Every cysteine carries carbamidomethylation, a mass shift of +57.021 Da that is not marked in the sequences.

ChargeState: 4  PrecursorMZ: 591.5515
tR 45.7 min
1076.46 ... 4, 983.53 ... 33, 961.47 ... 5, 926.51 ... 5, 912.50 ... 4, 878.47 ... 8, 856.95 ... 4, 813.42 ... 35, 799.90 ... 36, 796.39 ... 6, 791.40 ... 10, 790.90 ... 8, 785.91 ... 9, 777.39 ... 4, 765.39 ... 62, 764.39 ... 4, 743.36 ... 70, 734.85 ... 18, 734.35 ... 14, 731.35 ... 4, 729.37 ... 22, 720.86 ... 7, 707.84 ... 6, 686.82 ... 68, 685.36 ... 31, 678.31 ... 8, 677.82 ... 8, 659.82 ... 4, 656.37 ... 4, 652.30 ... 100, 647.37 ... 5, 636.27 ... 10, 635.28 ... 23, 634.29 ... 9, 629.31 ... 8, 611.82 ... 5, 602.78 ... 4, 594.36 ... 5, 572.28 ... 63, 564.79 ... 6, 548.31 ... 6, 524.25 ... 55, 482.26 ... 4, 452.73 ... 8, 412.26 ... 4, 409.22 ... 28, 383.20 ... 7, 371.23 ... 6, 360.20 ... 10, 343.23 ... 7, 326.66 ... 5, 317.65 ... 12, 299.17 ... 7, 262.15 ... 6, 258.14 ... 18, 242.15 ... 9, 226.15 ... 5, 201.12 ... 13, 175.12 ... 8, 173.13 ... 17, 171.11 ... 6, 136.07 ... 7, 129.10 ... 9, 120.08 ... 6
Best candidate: APKGSSKQQSEEDLLLQDFSR
Match confidence: secure
Modifications: none; Formula: C100H163N29O37; Protein match: Translocon-associated protein subunit gamma (SSR3, Q9UNL2); Location: 2-22
Identified fragments:
1076.46 ... 4 (unknown), 983.53 ... 33 (unknown), 961.47 ... 5 (unknown), 926.51 ... 5 (unknown), 912.50 ... 4 (unknown), 878.47 ... 8 (y7), 856.95 ... 4 (unknown), 813.42 ... 35 (unknown), 799.90 ... 36 (b15 2+), 796.39 ... 6 (unknown), 791.40 ... 10 (b15-NH3 2+), 790.90 ... 8 (b15-H2O 2+), 785.91 ... 9 (unknown), 777.39 ... 4 (unknown), 765.39 ... 62 (y6), 764.39 ... 4 (unknown), 743.36 ... 70 (b14 2+), 734.85 ... 18 (b14-NH3 2+), 734.35 ... 14 (b14-H2O 2+), 731.35 ... 4 (unknown), 729.37 ... 22 (unknown), 720.86 ... 7 (unknown), 707.84 ... 6 (unknown), 686.82 ... 68 (b13 2+), 685.36 ... 31 (unknown), 678.31 ... 8 (b13-NH3 2+), 677.82 ... 8 (b13-H2O 2+), 659.82 ... 4 (unknown), 656.37 ... 4 (b7), 652.30 ... 100 (y5), 647.37 ... 5 (unknown), 636.27 ... 10 (unknown), 635.28 ... 23 (y5-NH3), 634.29 ... 9 (y5-H2O), 629.31 ... 8 (b12 2+), 611.82 ... 5 (unknown), 602.78 ... 4 (unknown), 594.36 ... 5 (unknown), 572.28 ... 63 (unknown), 564.79 ... 6 (b11 2+), 548.31 ... 6 (unknown), 524.25 ... 55 (y4), 482.26 ... 4 (unknown), 452.73 ... 8 (unknown), 412.26 ... 4 (unknown), 409.22 ... 28 (y3), 383.20 ... 7 (y6 2+), 371.23 ... 6 (unknown), 360.20 ... 10 (unknown), 343.23 ... 7 (unknown), 326.66 ... 5 (y5 2+), 317.65 ... 12 (y5-H2O 2+), 299.17 ... 7 (unknown), 262.15 ... 6 (y2), 258.14 ... 18 (unknown), 242.15 ... 9 (internal LQ), 226.15 ... 5 (internal PK), 201.12 ... 13 (unknown), 175.12 ... 8 (y1), 173.13 ... 17 (unknown), 171.11 ... 6 (unknown), 136.07 ... 7 (unknown), 129.10 ... 9 (unknown), 120.08 ... 6 (F immonium)
Likely also present: SLGLQLPDGQR, 2+, precursor 592.33. Ions: b2 201.12, b3 258.14, y3 360.20, b4 371.23, y5 572.28, y6 685.36, y7 813.42, y8 926.51, y9 983.53

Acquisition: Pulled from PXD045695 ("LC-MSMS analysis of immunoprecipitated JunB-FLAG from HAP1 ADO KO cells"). Material from Homo sapiens was analysed. The sample: strain: HAP1; material: cells; genotype: ADO knockout, transfected with JUNB-FLAG plasmid; health: chronic myelogenous leukemia derived cell line; treatment: non-targeting control siRNA; dose: 25 nM siRNA; medium: IMDM; extract: JUNB-FLAG immunoprecipitation (Flag-Trap), Arg-C digest. Spectra were acquired by HCD fragmentation; the instrument was Orbitrap Eclipse.